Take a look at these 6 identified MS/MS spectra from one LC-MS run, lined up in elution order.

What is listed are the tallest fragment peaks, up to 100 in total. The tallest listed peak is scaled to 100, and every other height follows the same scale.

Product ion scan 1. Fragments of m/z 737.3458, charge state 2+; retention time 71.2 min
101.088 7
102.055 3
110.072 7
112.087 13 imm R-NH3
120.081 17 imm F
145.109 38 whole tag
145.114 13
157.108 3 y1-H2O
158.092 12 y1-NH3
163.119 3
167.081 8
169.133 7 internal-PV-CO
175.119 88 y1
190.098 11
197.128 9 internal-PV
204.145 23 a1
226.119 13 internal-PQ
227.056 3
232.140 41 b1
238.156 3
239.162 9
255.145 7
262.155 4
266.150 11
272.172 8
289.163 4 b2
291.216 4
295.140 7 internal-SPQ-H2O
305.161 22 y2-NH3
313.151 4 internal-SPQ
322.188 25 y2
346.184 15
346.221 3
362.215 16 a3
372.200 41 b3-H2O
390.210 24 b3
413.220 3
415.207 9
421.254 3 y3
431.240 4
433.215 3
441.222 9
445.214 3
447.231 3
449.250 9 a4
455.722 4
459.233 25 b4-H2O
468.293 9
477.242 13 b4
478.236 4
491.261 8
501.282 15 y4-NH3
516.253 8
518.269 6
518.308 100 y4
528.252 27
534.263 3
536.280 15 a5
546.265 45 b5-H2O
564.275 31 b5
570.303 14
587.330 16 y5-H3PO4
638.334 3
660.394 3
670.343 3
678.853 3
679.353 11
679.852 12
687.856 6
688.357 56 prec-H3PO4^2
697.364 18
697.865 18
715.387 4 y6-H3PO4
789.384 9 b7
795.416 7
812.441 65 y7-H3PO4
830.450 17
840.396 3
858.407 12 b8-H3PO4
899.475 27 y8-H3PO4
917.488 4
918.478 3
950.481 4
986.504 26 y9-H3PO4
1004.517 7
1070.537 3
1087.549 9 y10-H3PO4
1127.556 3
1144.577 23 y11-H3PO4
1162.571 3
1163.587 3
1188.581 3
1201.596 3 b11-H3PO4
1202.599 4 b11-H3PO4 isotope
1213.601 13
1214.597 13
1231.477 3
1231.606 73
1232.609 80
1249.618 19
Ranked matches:
1) [+144.1021]-SGTSSPQS[+79.9663]PVFR [secure]

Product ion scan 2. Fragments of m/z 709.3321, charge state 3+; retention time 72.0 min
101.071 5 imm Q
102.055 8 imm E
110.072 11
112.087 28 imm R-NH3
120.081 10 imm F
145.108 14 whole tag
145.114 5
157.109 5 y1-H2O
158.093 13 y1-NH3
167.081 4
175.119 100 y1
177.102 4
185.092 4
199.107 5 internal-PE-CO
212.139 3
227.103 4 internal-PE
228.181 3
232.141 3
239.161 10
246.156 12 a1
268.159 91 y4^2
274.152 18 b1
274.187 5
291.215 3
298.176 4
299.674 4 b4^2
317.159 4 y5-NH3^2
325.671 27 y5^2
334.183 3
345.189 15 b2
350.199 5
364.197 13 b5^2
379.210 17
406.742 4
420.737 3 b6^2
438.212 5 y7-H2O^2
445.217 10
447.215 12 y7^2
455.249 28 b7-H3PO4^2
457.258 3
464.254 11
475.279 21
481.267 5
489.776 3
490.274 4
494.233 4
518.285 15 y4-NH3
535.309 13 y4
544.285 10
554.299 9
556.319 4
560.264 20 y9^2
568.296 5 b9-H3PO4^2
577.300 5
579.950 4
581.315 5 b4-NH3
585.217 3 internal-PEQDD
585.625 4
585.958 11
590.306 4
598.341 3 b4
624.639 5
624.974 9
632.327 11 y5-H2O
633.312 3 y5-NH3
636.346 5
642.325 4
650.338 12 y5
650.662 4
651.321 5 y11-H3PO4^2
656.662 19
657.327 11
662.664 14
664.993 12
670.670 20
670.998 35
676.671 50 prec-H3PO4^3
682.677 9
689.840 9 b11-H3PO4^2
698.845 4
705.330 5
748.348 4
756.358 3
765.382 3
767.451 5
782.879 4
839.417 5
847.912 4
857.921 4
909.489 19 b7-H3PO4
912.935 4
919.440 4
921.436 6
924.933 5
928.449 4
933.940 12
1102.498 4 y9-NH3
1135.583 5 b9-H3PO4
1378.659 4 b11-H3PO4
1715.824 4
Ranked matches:
1) [+144.1021]-EAPRELS[+79.9663]PEQDDGFRR [secure]

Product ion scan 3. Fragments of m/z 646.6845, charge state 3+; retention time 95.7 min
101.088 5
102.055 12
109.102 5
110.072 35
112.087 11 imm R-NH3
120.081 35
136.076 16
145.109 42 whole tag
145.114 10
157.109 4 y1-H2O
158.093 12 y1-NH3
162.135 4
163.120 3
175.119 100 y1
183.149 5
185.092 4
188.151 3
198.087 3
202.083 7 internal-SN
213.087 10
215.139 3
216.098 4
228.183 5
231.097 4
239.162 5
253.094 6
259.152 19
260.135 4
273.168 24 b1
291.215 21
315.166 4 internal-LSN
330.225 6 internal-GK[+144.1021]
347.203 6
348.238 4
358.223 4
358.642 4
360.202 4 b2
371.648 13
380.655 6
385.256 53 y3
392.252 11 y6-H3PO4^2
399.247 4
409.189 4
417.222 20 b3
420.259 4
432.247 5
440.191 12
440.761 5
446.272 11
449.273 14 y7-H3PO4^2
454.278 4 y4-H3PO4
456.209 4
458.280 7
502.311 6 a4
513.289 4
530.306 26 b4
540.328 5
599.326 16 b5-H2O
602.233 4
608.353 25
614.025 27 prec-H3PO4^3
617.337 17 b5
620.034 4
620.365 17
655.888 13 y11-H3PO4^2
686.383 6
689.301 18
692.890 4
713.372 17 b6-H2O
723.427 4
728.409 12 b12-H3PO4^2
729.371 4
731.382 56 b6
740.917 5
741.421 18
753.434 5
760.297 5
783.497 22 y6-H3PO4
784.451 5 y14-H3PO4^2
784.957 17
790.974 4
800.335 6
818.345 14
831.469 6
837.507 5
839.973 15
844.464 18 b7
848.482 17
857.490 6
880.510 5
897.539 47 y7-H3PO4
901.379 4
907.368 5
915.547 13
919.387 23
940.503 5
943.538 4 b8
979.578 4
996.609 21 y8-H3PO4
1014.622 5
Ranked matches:
1) [+144.1021]-QSGLSNLVNGK[+144.1021]S[+79.9663]PIR [secure]

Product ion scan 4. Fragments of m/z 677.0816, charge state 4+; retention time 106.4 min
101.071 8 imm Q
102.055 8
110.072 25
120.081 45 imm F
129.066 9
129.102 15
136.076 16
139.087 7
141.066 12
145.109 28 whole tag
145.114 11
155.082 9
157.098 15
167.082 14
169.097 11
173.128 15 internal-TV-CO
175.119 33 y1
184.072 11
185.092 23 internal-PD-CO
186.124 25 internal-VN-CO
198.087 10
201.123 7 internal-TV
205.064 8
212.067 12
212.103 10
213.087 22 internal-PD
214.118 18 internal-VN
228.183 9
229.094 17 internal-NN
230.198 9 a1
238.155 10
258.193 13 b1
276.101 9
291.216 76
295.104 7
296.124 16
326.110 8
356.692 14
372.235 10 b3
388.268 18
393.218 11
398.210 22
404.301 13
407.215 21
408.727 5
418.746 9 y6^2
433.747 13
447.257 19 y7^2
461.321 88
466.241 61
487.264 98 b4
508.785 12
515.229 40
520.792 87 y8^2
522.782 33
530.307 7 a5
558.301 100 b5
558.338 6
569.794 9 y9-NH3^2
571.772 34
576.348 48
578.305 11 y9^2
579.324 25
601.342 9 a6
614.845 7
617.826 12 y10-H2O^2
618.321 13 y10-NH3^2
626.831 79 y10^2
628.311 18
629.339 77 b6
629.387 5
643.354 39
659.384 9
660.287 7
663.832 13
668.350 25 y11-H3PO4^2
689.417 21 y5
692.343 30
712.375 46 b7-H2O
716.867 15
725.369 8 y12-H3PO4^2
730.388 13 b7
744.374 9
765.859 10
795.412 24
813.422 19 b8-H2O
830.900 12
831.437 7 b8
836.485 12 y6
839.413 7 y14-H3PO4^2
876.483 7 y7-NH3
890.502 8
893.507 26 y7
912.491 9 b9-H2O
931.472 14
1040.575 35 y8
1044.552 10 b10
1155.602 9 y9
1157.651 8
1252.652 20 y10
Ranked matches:
1) [+144.1021]-IGGDAATTVNNNT[+79.9663]PDFGFGGQK[+144.1021]R [secure]

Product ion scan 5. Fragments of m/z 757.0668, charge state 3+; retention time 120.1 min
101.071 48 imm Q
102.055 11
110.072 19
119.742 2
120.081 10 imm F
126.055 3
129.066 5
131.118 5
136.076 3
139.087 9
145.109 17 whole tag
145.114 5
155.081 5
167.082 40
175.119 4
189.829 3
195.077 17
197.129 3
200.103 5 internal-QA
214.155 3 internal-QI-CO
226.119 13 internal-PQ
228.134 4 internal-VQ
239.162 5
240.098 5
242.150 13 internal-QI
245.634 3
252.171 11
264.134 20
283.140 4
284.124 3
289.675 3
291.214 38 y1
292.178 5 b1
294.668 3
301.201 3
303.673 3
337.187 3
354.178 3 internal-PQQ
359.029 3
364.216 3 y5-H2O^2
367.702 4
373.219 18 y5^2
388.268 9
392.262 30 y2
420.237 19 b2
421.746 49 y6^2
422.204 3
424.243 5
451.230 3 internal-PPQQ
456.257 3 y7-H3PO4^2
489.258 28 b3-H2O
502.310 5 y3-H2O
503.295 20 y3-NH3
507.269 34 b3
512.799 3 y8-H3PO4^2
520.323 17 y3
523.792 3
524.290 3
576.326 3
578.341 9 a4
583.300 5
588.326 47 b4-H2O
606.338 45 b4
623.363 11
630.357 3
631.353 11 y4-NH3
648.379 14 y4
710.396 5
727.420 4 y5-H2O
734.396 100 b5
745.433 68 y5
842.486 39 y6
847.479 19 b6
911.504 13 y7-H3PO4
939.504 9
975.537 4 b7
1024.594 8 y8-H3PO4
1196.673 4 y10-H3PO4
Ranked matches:
1) [+144.1021]-FQSVQIQATLS[+79.9663]PPQQTK[+144.1021] [secure]

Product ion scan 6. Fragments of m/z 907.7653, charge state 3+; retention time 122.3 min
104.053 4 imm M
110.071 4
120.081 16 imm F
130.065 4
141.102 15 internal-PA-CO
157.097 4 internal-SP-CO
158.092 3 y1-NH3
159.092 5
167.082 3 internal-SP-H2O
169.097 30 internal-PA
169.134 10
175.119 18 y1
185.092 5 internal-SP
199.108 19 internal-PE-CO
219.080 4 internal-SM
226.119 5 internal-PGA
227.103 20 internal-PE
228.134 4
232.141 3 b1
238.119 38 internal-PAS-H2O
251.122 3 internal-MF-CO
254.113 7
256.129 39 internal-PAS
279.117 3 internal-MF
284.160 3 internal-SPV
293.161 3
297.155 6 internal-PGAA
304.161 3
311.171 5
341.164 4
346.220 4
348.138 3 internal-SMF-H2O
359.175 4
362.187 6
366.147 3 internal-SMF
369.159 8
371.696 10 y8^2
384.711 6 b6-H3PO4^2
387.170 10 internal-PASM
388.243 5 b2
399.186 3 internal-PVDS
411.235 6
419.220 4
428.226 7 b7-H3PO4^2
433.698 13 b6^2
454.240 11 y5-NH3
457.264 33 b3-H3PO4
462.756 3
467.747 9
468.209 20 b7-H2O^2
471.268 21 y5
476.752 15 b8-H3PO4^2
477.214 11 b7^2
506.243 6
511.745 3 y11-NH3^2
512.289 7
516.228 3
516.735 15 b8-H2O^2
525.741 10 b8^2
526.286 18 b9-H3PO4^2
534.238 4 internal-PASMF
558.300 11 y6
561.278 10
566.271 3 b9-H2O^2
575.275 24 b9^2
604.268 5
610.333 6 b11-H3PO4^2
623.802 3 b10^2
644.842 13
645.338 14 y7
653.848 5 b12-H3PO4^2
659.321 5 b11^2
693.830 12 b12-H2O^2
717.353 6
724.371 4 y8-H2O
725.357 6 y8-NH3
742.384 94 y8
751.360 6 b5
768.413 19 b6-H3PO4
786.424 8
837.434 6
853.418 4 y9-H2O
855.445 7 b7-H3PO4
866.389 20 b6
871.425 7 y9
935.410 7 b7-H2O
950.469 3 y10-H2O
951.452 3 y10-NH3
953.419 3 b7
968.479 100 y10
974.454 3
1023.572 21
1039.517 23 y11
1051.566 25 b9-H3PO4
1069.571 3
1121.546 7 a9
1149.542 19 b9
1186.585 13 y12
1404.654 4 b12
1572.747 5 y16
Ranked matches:
1) [+144.1021]-SRS[+79.9663]PVDSPVPASMFAPEPSSPGAAR [secure]

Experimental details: The biological source of the sample is Mus musculus. Conditions of this sample: material: primary astrocytes; extract: singly phosphorylated peptides; fraction: 2. Proteolysis was carried out with trypsin. Data acquired on Q Exactive.